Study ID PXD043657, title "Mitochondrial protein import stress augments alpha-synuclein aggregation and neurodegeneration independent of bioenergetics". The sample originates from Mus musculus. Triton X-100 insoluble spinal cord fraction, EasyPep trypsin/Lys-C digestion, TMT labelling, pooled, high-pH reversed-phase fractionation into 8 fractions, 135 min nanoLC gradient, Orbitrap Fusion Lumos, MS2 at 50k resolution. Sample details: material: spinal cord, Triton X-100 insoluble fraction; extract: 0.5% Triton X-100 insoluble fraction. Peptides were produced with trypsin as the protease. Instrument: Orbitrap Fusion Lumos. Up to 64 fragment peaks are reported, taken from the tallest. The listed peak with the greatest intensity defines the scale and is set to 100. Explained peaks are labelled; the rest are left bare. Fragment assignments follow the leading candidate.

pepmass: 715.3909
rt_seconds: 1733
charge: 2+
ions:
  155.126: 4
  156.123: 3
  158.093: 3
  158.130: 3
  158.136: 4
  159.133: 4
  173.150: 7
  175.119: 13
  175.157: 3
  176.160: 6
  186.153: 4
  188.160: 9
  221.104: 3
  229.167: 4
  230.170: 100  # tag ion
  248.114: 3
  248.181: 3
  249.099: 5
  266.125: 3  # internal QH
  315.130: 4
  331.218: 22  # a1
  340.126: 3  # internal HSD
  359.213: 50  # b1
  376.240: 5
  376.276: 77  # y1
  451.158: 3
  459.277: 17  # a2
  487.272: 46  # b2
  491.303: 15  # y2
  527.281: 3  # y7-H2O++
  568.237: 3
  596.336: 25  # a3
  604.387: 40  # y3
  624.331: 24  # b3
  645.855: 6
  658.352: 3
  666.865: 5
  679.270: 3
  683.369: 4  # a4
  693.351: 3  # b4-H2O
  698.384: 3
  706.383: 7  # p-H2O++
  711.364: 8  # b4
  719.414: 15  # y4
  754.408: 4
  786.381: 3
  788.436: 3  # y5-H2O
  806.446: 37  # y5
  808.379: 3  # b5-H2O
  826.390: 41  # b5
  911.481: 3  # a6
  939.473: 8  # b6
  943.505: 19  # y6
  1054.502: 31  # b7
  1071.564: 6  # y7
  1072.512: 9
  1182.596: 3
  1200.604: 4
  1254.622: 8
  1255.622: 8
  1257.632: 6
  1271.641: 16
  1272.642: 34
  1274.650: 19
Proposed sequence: [TMT6plex]-EQHSDLDK[TMT6plex]
Estimated confidence: 0.99
Molecular formula: C55[13C]8H102N14[15N]2O21; Theoretical neutral mass: 1428.7615 Da; Precursor error: +4.0 ppm; Matched intensity: 73%; Bonds covered: 7 of 7